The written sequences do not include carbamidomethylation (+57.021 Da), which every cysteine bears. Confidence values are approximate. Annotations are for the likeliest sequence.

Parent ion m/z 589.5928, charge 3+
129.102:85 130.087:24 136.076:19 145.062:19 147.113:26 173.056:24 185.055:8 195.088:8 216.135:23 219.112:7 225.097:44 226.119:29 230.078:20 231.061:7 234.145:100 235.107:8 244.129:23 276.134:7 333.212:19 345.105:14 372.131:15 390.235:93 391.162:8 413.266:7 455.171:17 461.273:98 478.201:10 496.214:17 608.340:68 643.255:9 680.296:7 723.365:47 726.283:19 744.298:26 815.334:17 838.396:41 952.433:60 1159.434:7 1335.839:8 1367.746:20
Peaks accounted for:
147.11  y1 +K
234.15  y2 +S
333.21  y3 +V
390.24  y4 +G
461.27  y5 +A
608.34  y6 +F
723.37  y7 +D
838.40  y8 +D
952.43  y9 +N
173.06  b2 +N[Deamidated]G
496.21  b5 +VSH
643.26  b6 +M[Oxidation]
744.30  b7 +T
815.33  b8 +A
1159.43  b11 +NDD
129.10  y1-H2O
130.09  y1-NH3
216.14  y2-H2O
478.20  b5-H2O
680.30  b7-CH4SO
726.28  b7-H2O
145.06  a2
244.13  a3
219.11  int. FA
225.10  int. SH
230.08  int. ND
231.06  int. DD
276.13  int. FAG
345.11  int. NDD
372.13  int. SHM[Oxidation]
391.16  int. DFAG
Candidate peptides:
1. N[Deamidated]GVSHM[Oxidation]TANDDFAGVSK (98%)
Mods: deamidation on N1 and oxidation on M6; Chemical formula: C72H111N21O29S; Calculated monoisotopic mass: 1765.7577 Da; Error: -0.7 ppm; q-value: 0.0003; Residues the ladder does not order: N1-G2, V3-H5

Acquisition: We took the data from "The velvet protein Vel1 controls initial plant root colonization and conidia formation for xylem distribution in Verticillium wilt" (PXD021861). The sample material stems from Verticillium dahliae JR2. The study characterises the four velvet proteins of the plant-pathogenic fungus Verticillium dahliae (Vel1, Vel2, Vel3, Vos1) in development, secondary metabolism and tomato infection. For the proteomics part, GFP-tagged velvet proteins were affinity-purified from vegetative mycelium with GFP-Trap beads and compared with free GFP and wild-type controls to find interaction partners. Conditions of this sample: strain: JR2; material: mycelium; medium: potato dextrose medium; time: 72 h growth; extract: GFP-Trap affinity pull-down. Proteins were digested with trypsin. The spectra were recorded on Q Exactive HF. Where isotope peaks gave a fragment's charge, it was converted to its singly charged m/z.